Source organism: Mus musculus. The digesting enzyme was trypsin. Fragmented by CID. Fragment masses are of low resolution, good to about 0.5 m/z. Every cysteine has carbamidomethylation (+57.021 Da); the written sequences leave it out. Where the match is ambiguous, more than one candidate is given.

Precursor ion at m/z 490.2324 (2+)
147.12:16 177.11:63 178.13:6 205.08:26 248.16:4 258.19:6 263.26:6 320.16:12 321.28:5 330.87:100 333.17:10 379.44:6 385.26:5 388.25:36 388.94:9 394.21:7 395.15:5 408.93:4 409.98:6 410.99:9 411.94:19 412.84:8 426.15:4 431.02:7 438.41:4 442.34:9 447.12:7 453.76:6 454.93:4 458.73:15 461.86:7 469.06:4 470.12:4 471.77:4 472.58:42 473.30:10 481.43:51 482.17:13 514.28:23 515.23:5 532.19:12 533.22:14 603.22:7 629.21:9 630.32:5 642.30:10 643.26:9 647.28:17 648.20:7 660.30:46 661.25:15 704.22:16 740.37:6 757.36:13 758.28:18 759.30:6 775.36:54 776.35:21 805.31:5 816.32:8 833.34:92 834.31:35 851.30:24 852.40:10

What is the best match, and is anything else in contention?
GFDGRNGEK (confidence 99%)

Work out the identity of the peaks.
y6(2+) (330.87) | b8 (833.34) | a2 (177.11) | y7 (775.36) | prec-H2O(2+) (481.43) | y6 (660.30) | y7(2+) (388.25) | b8 isotope (834.31) | b2 (205.08) | y7 isotope (776.35) | y7-NH3 (758.28) | b6 (647.28) | b7 (704.22) | y1 (147.12) | y6 isotope (661.25) | b5 (533.22) | y7-H2O (757.36) | b3 (320.16) | y6-H2O (642.30) | y3 (333.17) | b6-H2O (629.21) | b8-NH3 (816.32) | y4 (447.12) | y8(2+) (461.86) | b6 isotope (648.20) | y5 (603.22) | y7-NH3 isotope (759.30) | a8 (805.31)

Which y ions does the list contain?
y1, y3, y4, y5, y6, y7 and y8.